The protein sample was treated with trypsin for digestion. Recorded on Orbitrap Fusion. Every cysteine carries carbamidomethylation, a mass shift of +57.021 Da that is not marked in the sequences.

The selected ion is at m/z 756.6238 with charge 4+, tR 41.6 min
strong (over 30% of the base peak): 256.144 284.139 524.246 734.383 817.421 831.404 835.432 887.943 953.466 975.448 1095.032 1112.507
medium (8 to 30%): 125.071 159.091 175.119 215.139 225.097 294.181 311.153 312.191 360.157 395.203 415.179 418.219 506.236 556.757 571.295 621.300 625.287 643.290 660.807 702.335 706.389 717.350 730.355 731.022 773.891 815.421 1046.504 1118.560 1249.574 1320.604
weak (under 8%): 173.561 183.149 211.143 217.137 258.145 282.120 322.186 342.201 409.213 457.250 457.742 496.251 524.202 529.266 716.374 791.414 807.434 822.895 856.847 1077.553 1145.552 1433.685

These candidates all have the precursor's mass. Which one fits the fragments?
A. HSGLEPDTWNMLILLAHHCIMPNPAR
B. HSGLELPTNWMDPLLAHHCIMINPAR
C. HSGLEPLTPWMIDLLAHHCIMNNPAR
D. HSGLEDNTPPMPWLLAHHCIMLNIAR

It is C, HSGLEPLTPWMIDLLAHHCIMNNPAR. Matched ions (b and y): 8 for A, 12 for B, 32 for C and 5 for D.

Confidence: firm
Fragment assignments:
  159.09 immonium W
  175.12 y(1)
  183.15 int(PL-CO)
  211.14 int(PL)
  215.14 int(LT)
  225.10 b(2)
  256.14 int(PW-CO)
  258.15 int(SGL)
  282.12 b(3)
  284.14 int(PW)
  294.18 int(PLT-H2O)
  311.15 b(6)++
  312.19 int(PLT)
  322.19 int(LAH)
  342.20 int(IDL)
  360.16 int(MID)
  395.20 b(4)
  409.21 b(8)-H2O++
  415.18 int(PWM)
  418.22 b(8)++
  457.25 y(4)
  457.74 b(9)-H2O++
  496.25 a(5)
  506.24 b(5)-H2O
  524.25 b(5)
  556.76 y(9)++
  571.30 y(5)
  621.30 b(6)
  625.29 y(10)++
  643.29 int(PWMID)
  660.81 y(11)++
  702.34 y(6)
  706.39 a(7)
  716.37 b(7)-H2O
  717.35 y(12)++
  730.36 y(18)+++
  734.38 b(7)
  773.89 y(13)++
  807.43 a(8)
  815.42 y(7)
  817.42 b(8)-H2O
  822.90 y(14)-NH3++
  831.40 y(14)++
  835.43 b(8)
  887.94 y(15)++
  953.47 y(16)++
  975.45 y(8)
  1046.50 y(17)++
  1095.03 y(18)++
  1112.51 y(9)
  1118.56 b(10)
  1145.55 y(19)++
  1249.57 y(10)
  1320.60 y(11)
  1433.69 y(12)